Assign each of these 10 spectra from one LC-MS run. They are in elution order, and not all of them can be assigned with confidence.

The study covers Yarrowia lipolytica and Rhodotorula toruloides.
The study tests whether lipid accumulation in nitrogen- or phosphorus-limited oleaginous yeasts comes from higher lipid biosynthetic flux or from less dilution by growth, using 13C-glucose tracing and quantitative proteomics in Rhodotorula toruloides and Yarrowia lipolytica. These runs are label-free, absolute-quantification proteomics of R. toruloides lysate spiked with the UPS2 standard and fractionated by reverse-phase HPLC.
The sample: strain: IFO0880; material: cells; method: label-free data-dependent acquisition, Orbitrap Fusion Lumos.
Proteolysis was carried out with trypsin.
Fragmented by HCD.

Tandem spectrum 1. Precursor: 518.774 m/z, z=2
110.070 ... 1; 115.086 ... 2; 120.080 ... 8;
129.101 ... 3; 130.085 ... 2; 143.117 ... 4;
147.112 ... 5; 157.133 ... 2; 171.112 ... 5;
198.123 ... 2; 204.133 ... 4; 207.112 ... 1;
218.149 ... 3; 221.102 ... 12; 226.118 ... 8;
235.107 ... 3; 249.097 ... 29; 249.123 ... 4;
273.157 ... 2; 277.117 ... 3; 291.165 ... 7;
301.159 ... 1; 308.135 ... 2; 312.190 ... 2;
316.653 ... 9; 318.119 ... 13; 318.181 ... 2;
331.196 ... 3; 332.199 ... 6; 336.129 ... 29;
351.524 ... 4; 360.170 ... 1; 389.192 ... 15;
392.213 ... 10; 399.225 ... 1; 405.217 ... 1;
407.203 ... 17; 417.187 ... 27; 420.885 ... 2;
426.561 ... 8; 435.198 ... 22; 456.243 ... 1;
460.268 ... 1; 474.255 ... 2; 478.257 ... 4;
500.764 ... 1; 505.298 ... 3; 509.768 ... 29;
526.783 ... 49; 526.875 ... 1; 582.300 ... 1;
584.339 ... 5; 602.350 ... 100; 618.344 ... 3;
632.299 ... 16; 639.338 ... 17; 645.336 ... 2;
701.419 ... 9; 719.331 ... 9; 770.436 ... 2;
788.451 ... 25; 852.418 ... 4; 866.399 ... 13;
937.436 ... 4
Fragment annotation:
mz,ion
147.11,y(1) +K
204.13,y(2) +G
291.17,y(3) +S
392.21,y(4) +T
505.30,y(5) +L
602.35,y(6) +P
701.42,y(7) +V
788.45,y(8) +S
249.10,b(2) +[-17.0265]-QH
336.13,b(3) +S
435.20,b(4) +V
645.34,b(6) +PL
129.10,y(1)-H2O
130.09,y(1)-NH3
273.16,y(3)-H2O
584.34,y(6)-H2O
770.44,y(8)-H2O
318.12,b(3)-H2O
417.19,b(4)-H2O
221.10,a(2)
308.14,a(3)
407.20,a(4)
509.77,parent-H2O^2+
312.19,internal PLT
399.23,internal PLTS
456.24,internal PLTSG
110.07,immonium H
Suggested sequence: [-17.0265]-QHSVPLTSGK
Match confidence: 0.99

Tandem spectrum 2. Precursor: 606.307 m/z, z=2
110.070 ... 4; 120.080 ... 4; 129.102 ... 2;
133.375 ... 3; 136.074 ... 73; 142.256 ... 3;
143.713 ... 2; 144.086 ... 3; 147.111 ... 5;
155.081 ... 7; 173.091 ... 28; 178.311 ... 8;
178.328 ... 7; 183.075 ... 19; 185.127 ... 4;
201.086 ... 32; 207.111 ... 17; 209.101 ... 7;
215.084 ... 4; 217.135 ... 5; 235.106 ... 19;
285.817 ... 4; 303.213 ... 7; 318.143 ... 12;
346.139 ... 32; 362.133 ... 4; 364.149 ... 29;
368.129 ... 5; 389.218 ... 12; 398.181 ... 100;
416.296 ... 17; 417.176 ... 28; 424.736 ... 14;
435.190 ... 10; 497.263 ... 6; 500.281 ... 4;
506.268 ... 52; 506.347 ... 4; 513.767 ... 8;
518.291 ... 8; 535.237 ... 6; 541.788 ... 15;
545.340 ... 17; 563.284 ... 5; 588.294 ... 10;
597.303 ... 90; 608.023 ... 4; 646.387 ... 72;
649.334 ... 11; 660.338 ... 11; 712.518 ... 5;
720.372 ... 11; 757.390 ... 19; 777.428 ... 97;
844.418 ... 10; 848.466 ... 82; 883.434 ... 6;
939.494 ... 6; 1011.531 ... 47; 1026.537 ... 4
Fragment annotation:
mz,ion
147.11,y(1) +K
303.21,y(2) +R
416.30,y(3) +L
545.34,y(4) +E
646.39,y(5) +T
777.43,y(6) +M
389.22,y(6)^2+
848.47,y(7) +A
424.74,y(7)^2+
1011.53,y(8) +Y
506.27,y(8)^2+
541.79,y(9)^2+ +A
201.09,b(2) +EA
364.15,b(3) +Y
435.19,b(4) +A
129.10,y(1)-H2O
497.26,y(8)-H2O^2+
183.08,b(2)-H2O
346.14,b(3)-H2O
417.18,b(4)-H2O
173.09,a(2)
597.30,parent-H2O^2+
207.11,internal AY-CO
235.11,internal AY
500.28,internal TELR
136.07,immonium Y
Suggested sequence: EAYAMTELRK
Match confidence: 0.99

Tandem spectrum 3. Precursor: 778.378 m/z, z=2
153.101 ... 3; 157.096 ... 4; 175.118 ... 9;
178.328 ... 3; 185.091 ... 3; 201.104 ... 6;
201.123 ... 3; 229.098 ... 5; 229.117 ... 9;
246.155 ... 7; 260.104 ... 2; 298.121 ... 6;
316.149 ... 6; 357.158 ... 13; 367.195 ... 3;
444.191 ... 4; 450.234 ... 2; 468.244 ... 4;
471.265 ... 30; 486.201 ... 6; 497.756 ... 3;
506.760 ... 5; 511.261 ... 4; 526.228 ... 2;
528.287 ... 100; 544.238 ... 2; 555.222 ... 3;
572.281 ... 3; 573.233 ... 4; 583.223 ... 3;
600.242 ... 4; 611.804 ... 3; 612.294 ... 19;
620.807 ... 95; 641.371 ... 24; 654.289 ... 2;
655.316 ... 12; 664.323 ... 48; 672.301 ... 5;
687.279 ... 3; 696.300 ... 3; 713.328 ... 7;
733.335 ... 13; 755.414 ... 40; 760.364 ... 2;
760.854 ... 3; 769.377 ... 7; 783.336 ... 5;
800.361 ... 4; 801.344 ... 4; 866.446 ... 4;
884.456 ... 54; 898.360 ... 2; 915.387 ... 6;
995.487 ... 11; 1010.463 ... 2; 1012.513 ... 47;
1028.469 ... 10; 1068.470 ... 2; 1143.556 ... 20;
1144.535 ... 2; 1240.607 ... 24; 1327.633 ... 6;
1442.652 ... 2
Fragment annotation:
mz,ion
175.12,y(1) +R
246.16,y(2) +A
471.27,y(4) +PQ
528.29,y(5) +G
641.37,y(6) +I
755.41,y(7) +N
884.46,y(8) +E
1012.51,y(9) +Q
506.76,y(9)^2+
1143.56,y(10) +M
572.28,y(10)^2+
1240.61,y(11) +P
620.81,y(11)^2+
1327.63,y(12) +S
664.32,y(12)^2+
229.12,b(2) +LD
316.15,b(3) +S
544.24,b(5) +PM
672.30,b(6) +Q
801.34,b(7) +E
915.39,b(8) +N
1028.47,b(9) +I
511.26,y(5)-NH3
866.45,y(8)-H2O
995.49,y(9)-NH3
497.76,y(9)-H2O^2+
611.80,y(11)-H2O^2+
612.29,y(11)-NH3^2+
655.32,y(12)-H2O^2+
713.33,y(13)-NH3^2+
526.23,b(5)-H2O
654.29,b(6)-H2O
783.34,b(7)-H2O
898.36,b(8)-NH3
1010.46,b(9)-H2O
1068.47,b(10)-NH3
201.12,a(2)
769.38,parent-H2O^2+
157.10,internal SP-CO
185.09,internal SP
201.10,internal PM-CO
229.10,internal PM
260.10,internal MQ
357.16,internal PMQ
444.19,internal SPMQ
486.20,internal PMQE
600.24,internal PMQEN
Suggested sequence: LDSPMQENIGPQAR
Match confidence: 0.99

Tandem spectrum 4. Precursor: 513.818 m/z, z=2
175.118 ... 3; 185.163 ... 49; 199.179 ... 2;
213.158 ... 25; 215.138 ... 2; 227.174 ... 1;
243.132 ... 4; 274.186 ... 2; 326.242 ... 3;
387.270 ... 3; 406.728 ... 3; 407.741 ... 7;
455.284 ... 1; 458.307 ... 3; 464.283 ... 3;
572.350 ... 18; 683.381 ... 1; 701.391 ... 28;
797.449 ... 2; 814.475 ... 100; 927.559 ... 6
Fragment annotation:
mz,ion
175.12,y(1) +R
274.19,y(2) +V
387.27,y(3) +I
458.31,y(4) +A
572.35,y(5) +N
701.39,y(6) +E
814.48,y(7) +L
407.74,y(7)^2+
927.56,y(8) +I
464.28,y(8)^2+
213.16,b(2) +VI
326.24,b(3) +L
455.28,b(4) +E
683.38,y(6)-H2O
797.45,y(7)-NH3
185.16,a(2)
199.18,internal IL-CO
215.14,internal LE-CO
227.17,internal IL
243.13,internal LE
Suggested sequence: VILENAIVR
Match confidence: 0.99

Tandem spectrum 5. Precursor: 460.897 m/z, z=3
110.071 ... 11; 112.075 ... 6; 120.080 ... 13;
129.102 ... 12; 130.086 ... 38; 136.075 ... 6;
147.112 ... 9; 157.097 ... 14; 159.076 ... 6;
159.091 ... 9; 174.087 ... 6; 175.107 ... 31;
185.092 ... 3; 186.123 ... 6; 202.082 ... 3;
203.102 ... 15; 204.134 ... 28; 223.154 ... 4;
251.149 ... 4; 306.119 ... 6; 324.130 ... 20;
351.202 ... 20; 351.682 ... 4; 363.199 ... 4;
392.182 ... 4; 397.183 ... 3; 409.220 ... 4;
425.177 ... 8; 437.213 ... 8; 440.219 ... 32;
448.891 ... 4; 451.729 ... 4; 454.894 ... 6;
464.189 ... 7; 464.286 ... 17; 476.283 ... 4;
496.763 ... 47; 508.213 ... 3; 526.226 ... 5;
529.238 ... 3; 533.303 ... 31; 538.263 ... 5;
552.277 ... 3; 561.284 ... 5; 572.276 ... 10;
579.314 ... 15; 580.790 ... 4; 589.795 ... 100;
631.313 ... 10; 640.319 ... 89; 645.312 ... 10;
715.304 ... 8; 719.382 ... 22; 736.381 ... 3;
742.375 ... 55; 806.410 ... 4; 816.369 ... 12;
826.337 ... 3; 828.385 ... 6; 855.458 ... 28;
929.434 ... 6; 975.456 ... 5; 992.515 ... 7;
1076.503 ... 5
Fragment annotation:
mz,ion
147.11,y(1) +K
204.13,y(2) +G
351.20,y(3) +F
464.29,y(4) +L
579.31,y(5) +D
742.38,y(6) +Y
855.46,y(7) +I
992.52,y(8) +H
496.76,y(8)^2+
561.28,y(9)^2+ +E
589.80,y(10)^2+ +G
640.32,y(11)^2+ +T
203.10,b(2) +TT
526.23,b(5) +GEH
129.10,y(1)-H2O
130.09,y(1)-NH3
186.12,y(2)-H2O
552.28,y(9)-H2O^2+
580.79,y(10)-H2O^2+
631.31,y(11)-H2O^2+
185.09,b(2)-H2O
508.21,b(5)-H2O
175.11,a(2)
454.89,parent-H2O^3+
159.08,internal TG
223.15,internal HI-CO
251.15,internal HI
306.12,internal GEH-H2O
324.13,internal GEH
392.18,internal IYD
425.18,internal TGEH
437.21,internal GEHI
529.24,internal HIYD
110.07,immonium H
120.08,immonium F
136.08,immonium Y
Suggested sequence: TTGEHIYDLFGK
Match confidence: 0.99

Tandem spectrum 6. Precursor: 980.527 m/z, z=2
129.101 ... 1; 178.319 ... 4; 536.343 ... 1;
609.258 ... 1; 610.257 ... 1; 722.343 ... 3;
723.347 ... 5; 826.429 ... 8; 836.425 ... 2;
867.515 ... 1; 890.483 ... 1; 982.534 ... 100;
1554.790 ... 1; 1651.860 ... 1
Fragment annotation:
mz,ion
826.43,b(7)
982.53,b(8) +R
129.10,y(1)-H2O
Suggested sequence: ETRPDVKRM[+15.9949]LTEEVLK
Match confidence: 0.60

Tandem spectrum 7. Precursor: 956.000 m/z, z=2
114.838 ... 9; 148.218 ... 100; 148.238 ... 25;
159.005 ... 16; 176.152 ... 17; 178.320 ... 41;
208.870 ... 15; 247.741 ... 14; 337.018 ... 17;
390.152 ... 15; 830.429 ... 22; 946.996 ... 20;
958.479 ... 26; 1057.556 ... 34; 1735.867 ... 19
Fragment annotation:
mz,ion
830.43,y(7)
958.48,y(9) +GA
1057.56,y(10) +V
947.00,parent-H2O^2+
Suggested sequence: ELVDFHIVGAPQTLSER
Match confidence: 0.60

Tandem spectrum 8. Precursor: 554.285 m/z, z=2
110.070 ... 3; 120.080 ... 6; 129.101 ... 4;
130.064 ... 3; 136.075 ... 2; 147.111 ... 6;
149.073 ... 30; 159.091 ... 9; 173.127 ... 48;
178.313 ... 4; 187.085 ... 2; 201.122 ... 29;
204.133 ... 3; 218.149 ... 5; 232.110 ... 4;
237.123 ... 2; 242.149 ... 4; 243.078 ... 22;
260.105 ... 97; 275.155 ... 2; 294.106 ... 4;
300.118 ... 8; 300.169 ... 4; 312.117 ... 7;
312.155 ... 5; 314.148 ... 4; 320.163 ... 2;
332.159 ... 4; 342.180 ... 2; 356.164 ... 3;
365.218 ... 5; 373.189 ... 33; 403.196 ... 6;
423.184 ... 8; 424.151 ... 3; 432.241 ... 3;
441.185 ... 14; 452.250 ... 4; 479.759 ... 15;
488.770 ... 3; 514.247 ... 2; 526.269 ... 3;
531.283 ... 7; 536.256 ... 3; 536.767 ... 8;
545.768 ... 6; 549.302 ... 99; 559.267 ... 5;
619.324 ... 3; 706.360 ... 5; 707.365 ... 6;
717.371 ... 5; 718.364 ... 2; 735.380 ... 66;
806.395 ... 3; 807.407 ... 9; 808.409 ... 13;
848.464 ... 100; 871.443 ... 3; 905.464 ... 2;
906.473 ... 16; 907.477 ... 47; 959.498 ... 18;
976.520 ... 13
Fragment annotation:
mz,ion
147.11,y(1) +K
218.15,y(2) +A
365.22,y(3) +F
452.25,y(4) +S
549.30,y(5) +P
275.16,y(5)^2+
735.38,y(6) +W
848.46,y(7) +L
976.52,y(8) +Q
488.77,y(8)^2+
260.11,b(2) +MQ
373.19,b(3) +L
559.27,b(4) +W
129.10,y(1)-H2O
201.12,y(2)-NH3
531.28,y(5)-H2O
717.37,y(6)-H2O
718.36,y(6)-NH3
959.50,y(8)-NH3
479.76,y(8)-H2O^2+
243.08,b(2)-NH3
356.16,b(3)-NH3
232.11,a(2)
545.77,parent-NH3^2+
242.15,internal QL
300.17,internal LW
314.15,internal PSF-H2O
332.16,internal PSF
403.20,internal PSFA
120.08,immonium F
159.09,immonium W
Suggested sequence: MQLWPSFAK
Match confidence: 0.99

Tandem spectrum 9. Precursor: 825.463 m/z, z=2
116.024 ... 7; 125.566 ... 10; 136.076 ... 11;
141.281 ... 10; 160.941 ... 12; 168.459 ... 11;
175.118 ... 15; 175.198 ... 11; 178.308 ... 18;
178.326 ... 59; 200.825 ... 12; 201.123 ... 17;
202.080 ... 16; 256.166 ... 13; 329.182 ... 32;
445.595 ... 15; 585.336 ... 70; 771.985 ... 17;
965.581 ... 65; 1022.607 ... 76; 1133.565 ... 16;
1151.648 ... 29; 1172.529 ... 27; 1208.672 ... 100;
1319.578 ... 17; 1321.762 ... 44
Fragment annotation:
mz,ion
175.12,y(1) +R
585.34,y(5)
965.58,y(9)
1022.61,y(10) +G
1151.65,y(11) +E
1208.67,y(12) +G
1321.76,y(13) +I
201.12,b(2) +SL
329.18,b(3) +Q
Suggested sequence: SLQIGEGPALVPALER
Match confidence: 0.99

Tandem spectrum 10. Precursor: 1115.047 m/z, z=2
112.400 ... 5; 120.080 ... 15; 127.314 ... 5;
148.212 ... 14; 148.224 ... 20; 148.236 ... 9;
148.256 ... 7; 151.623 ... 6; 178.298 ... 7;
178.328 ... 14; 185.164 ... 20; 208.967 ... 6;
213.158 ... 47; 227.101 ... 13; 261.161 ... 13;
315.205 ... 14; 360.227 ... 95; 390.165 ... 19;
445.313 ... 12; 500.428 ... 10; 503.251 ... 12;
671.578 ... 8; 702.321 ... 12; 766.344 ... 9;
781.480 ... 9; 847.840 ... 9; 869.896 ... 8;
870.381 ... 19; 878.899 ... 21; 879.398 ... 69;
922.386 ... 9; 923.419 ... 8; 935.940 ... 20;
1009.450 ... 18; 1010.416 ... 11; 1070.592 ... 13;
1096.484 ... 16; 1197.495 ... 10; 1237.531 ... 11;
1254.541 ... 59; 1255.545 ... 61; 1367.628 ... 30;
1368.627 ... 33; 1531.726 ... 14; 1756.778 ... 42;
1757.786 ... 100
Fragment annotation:
mz,ion
702.32,y(6)
1009.45,y(9) +SGY
1096.48,y(10) +S
1254.54,y(12) +GT
1367.63,y(13) +I
1756.78,y(16) +PEY
878.90,y(16)^2+
213.16,b(2) +VL
360.23,b(3) +F
1237.53,y(12)-NH3
869.90,y(16)-H2O^2+
870.38,y(16)-NH3^2+
185.16,a(2)
227.10,internal PE
261.16,internal LF
390.17,internal PEY
503.25,internal LPEY
120.08,immonium F
1255.55,y(12) iso1
1368.63,y(13) iso1
Suggested sequence: VLFLPEYIGTSSGYQNNNRG
Match confidence: 0.90